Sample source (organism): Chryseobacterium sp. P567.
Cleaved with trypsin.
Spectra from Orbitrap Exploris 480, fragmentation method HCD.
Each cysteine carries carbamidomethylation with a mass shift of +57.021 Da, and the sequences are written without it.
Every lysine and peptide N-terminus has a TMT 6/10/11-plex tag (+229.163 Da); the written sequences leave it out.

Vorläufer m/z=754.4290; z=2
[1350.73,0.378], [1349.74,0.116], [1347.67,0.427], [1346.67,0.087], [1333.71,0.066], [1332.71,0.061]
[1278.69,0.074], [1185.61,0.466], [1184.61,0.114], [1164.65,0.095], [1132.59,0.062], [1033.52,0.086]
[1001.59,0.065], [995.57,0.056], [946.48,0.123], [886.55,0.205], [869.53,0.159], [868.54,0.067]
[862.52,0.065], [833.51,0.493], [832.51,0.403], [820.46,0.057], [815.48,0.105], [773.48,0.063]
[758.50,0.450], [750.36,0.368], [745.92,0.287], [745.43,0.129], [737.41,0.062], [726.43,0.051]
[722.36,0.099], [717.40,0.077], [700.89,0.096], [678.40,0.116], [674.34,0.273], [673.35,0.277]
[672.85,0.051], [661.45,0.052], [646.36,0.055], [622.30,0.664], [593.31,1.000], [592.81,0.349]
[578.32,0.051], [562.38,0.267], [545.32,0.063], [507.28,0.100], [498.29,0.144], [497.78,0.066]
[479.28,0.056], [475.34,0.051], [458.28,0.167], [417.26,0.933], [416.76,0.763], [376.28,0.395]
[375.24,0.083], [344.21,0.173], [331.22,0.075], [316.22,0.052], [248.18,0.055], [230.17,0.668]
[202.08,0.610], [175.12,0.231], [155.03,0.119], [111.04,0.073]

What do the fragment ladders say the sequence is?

The precursor ion at m/z 754.4290 carries charge 2+, so its neutral mass is 1506.843 Da.

y series | from C-terminus | start H2O + H+ (19.018):
y1 376.28: +357.26 = K(+229.16)
y2 475.34: +99.06 = V
y3 562.38: +87.04 = S
y4 661.45: +99.07 = V
y5 758.50: +97.05 = P
y6 886.55: +128.05 = Q
y7 1001.59: +115.04 = D
y8 1164.65: +163.06 = Y
From the last y ion to the whole peptide (MH+): 343.20 = N with the terminal +229.16

Stepping through the b ions from the N-terminus, beginning from a proton (1.007):
b1 344.21: +343.20 = N with the terminal +229.16
b2 507.28: +163.07 = Y
b3 622.30: +115.02 = D
b4 750.36: +128.06 = Q
b6 946.48: +196.12 = a gap that could be P + V
b7 1033.52: +87.04 = S
b8 1132.59: +99.07 = V
Difference between MH+ less water and the last b ion: 357.25 = K(+229.16)

The peptide comes out as NYDQPVSVK, calculated mass 1506.845 Da.

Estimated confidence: 99%
Peak identities: tag ion (230.17), a1 (316.22), b1 (344.21), y1 (376.28), y2 (475.34), a2 (479.28), b2 (507.28), y3 (562.38), b3 (622.30), y4 (661.45), a4 (722.36), parent-H2O++ (745.43), parent-NH3++ (745.92), b4 (750.36), y5 (758.50), y6-H2O (868.54), y6-NH3 (869.53), y6 (886.55), b6 (946.48), y7 (1001.59), b7 (1033.52), b8 (1132.59), y8 (1164.65)